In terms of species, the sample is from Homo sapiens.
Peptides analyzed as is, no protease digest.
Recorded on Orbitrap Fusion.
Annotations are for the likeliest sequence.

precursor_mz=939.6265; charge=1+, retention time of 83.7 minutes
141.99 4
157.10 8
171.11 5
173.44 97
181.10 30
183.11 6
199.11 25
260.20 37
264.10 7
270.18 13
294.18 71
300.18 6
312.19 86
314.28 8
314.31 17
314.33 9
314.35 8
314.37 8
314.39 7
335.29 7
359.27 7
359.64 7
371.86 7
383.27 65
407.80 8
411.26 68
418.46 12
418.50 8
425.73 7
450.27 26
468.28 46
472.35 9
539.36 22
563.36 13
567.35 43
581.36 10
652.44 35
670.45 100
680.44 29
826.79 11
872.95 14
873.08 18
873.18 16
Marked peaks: 157.10 is b(2), 260.20 is y(2), 270.18 is b(3), 294.18 is internal IPT-18, 312.19 is internal IPT, 359.27 is y(3), 411.26 is internal VIPT, 450.27 is b(5)-18, 468.28 is b(5), 472.35 is y(4), 539.36 is internal PTLVK, 563.36 is b(6)-18, 581.36 is b(6), 652.44 is y(6)-18, 670.45 is y(6), 680.44 is b(7)
Best candidate: GVIPTLVKL
Match confidence: secure
Close rivals: none
PTMs: none | Chemical formula: C45H82N10O11 | Calculated monoisotopic mass: 938.6165 Da | Intensity explained: 56% | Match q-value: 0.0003 | From protein: Rap1 GTPase-GDP dissociation stimulator 1 (RAP1GDS1, P52306) | Residues: 180-188 | Organism: Homo sapiens | Measured neutral mass: 938.619 Da | Order not fixed by the main ion series: G1-V2, P4-T5, K8-L9